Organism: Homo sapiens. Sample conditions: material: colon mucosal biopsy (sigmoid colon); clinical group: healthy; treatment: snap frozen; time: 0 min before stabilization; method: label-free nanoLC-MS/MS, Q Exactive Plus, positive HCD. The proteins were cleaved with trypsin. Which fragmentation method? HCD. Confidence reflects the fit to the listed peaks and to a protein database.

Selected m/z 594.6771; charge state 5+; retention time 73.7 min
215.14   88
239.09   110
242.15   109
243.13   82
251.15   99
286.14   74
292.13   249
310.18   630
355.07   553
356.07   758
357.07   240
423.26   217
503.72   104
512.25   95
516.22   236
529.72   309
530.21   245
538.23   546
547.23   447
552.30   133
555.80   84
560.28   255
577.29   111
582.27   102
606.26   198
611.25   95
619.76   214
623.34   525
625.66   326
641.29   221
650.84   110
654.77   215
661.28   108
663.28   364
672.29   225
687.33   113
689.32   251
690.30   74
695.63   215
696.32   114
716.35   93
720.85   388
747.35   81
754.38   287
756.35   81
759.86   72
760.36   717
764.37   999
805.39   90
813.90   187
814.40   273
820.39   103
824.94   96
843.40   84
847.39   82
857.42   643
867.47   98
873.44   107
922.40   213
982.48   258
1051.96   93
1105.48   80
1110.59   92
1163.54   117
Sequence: QDKHYGYNSYSVSNSEKDIMAEIYK
Conf.: 0.99
Next best: none
Molecular formula: C130H193N33O45S | Monoisotopic mass: 2968.3549 Da | Intensity explained: 49% | Bonds covered: 14 of 24 | Protein: Cathepsin B (CTSB, P07858) | Organism: Homo sapiens | Residues whose order the peaks leave open: Q1-N8, N14-E16, Y24-K25
Annotation:
310.18	y2+
423.26	y3+
552.30	y4+
623.34	y5+
754.38	y6+
867.47	y7+
982.48	y8+
1110.59	y9+
555.80	y9++
720.85	y12++
764.37	y13++
813.90	y14++
857.42	y15++
503.72	b8++
547.23	b9++
672.29	b11++
1051.96	b18++
805.39	y14-NH3++
538.23	b9-H2O++
619.76	b10-H2O++
663.28	b11-H2O++
756.35	b13-H2O++
215.14	int EI-CO
243.13	int EI
814.40	y14++ isotope